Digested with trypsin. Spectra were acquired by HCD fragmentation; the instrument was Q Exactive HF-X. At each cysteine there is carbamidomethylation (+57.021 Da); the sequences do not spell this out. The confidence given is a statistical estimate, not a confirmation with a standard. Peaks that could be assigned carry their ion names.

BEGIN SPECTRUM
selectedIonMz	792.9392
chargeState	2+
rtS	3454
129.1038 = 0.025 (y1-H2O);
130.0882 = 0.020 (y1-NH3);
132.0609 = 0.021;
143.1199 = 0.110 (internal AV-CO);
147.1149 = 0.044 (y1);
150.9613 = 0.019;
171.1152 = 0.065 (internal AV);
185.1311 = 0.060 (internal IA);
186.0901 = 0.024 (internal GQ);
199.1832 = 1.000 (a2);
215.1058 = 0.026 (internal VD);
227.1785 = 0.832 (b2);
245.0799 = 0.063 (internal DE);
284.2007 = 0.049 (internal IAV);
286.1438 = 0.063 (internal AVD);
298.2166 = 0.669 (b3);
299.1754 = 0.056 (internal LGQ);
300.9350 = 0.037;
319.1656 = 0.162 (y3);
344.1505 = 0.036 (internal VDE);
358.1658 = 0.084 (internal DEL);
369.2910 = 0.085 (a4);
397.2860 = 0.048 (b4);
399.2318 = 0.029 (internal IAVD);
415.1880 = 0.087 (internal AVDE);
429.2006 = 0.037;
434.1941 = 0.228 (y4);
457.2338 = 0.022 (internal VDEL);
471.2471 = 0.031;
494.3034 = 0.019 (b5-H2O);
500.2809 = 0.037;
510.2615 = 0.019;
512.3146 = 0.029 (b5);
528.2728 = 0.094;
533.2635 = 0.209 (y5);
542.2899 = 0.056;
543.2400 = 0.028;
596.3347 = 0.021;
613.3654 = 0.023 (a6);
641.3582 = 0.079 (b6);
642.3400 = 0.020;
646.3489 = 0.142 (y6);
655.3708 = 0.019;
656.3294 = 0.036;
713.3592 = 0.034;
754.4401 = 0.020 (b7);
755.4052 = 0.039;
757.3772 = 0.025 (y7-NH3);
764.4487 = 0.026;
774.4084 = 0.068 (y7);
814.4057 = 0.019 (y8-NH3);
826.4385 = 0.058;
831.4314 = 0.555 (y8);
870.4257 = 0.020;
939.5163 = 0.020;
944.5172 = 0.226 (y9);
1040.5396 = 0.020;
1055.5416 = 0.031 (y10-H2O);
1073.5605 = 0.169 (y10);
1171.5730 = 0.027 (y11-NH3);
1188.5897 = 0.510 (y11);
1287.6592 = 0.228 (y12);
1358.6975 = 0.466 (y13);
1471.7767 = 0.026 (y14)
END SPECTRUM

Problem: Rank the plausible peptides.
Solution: IIAVDELGQIVDGDK (confident, 99%)

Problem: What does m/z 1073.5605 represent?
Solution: Ion: y10. m/z: 1073.5605. Corresponds to the last 10 residues (ELGQIVDGDK), charge 1+.